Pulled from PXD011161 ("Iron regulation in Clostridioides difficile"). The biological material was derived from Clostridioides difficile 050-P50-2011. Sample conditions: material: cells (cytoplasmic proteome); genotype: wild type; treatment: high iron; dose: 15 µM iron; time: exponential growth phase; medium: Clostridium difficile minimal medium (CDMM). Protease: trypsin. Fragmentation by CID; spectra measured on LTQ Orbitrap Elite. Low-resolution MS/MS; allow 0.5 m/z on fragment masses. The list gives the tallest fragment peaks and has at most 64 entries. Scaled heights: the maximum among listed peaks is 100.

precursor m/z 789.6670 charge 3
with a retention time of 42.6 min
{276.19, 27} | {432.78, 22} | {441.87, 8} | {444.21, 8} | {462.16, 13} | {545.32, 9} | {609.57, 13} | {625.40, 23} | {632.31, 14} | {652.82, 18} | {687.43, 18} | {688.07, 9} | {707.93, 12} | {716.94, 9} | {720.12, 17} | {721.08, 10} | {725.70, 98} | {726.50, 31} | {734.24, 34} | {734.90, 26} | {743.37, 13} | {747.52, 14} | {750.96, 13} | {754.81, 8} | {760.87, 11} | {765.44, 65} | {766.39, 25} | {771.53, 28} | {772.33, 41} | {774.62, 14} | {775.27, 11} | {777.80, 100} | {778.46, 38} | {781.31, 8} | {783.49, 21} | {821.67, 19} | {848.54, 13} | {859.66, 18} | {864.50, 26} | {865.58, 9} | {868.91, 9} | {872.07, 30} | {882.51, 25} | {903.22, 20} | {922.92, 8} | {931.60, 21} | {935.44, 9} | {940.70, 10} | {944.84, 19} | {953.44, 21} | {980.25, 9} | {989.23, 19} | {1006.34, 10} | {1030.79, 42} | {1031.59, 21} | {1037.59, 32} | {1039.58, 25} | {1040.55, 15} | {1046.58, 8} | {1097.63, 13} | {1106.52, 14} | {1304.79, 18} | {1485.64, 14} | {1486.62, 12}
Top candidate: SSDPTGSDTSGNESYVGTYADTR
Probability: 0.99
Close rivals: none in contention
PTMs: none
Theoretical neutral mass: 2365.9782 Da
Error: +0.4 ppm
Intensity explained: 42%
Fragment ions: 276.19 is y2, 441.87 is y8++, 545.32 is b6, 625.40 is y5, 632.31 is b7, 652.82 is b14-H2O++, 707.93 is y13-H2O++, 716.94 is y13++, 734.24 is b15-H2O++, 743.37 is b15++, 765.44 is y7-H2O, 783.49 is y7, 821.67 is b17++, 848.54 is b9, 864.50 is y8-H2O, 865.58 is y8-H2O iso1, 872.07 is b18++, 882.51 is y8, 931.60 is y18-H2O++, 935.44 is b10, 940.70 is y18++, 953.44 is b19++, 989.23 is b20++, 1037.59 is b21-H2O++, 1039.58 is y20++, 1046.58 is b21++, 1106.52 is b12, 1485.64 is b15, 1486.62 is b15 iso1